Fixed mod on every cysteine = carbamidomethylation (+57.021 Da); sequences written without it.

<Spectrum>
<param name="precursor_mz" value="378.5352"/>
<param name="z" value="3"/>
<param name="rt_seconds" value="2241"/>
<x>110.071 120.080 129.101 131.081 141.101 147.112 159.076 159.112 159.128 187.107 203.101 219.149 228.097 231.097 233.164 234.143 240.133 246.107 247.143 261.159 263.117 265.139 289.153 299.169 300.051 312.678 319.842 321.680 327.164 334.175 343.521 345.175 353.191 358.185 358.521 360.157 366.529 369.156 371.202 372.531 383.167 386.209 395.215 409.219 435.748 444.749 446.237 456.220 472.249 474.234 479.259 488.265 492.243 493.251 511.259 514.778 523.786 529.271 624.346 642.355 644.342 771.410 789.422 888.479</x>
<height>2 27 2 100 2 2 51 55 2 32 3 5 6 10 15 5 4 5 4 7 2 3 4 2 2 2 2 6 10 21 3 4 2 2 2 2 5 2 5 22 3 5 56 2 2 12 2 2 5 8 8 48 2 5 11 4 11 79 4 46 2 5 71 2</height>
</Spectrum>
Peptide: SASVFLGTHSK, almost certain, 99%
Mods: none | Bonds covered: 10 of 10 | Neutral mass: 1132.584 Da
Ions assigned: immonium H = 110.071, immonium F = 120.080, y1-H2O = 129.101, a2 = 131.081, y1 = 147.112, b2 = 159.076, int SV-CO = 159.112, int SV = 187.107, int VF-CO = 219.149, b3-H2O = 228.097, int FL-CO = 233.164, y2 = 234.143, b3 = 246.107, int VF = 247.143, int FL = 261.159, y5(2+) = 265.139, y6-H2O(2+) = 312.678, y6(2+) = 321.680, b4-H2O = 327.164, int SVF = 334.175, b4 = 345.175, y3-H2O = 353.191, y3 = 371.202, p-H2O(3+) = 372.531, int GTHS = 383.167, y7-H2O(2+) = 386.209, y7(2+) = 395.215, int LGTH = 409.219, y8-H2O(2+) = 435.748, y8(2+) = 444.749, y4 = 472.249, b5-H2O = 474.234, y9-H2O(2+) = 479.259, y9(2+) = 488.265, b5 = 492.243, y5-H2O = 511.259, y10-H2O(2+) = 514.778, y10(2+) = 523.786, y5 = 529.271, y6-H2O = 624.346, y6 = 642.355, b7-H2O = 644.342, y7-H2O = 771.410, y7 = 789.422

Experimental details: Experimental condition: run type: standard. Dissociation method: HCD. The sample consists of synthetic peptides.